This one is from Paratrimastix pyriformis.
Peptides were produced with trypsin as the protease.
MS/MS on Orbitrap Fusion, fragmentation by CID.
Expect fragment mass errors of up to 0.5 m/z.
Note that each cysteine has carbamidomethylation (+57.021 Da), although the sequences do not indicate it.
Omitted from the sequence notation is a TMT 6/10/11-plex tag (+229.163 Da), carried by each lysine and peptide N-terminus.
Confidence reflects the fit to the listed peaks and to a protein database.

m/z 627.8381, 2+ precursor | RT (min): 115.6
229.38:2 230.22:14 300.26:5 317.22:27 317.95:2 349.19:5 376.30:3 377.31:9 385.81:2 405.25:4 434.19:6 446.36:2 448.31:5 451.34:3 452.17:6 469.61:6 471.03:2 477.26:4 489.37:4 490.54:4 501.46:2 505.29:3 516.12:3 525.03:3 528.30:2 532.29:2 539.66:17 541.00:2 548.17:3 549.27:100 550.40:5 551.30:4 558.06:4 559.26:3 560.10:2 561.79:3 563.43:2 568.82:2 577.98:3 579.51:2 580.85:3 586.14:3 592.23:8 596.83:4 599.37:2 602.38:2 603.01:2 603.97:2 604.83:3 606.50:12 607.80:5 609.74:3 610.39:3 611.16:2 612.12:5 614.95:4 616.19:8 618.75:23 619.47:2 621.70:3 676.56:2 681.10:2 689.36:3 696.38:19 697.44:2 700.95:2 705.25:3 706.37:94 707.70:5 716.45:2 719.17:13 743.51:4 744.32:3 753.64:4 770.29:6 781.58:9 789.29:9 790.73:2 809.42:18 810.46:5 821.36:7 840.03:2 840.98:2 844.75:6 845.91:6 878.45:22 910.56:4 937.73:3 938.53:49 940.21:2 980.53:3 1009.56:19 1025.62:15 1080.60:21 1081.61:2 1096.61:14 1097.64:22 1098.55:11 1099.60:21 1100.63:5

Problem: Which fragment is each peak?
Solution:
317.22: y3
706.37: y6
821.36: y7
878.45: y8
377.31: b1
434.19: b2
549.27: b3
696.38: b4
809.42: b5
938.53: b6
1009.56: b7
1080.60: b8
689.36: y6-NH3
349.19: a1
910.56: a6
618.75: precursor-H2O 2+
550.40: b3 iso1
697.44: b4 iso1
810.46: b5 iso1
1081.61: b8 iso1

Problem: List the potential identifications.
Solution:
- FGDFLEAAR: 99%

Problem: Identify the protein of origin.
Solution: Uncharacterized protein (PAPYR_196, A0ABQ8UWL0), residues 552 to 560.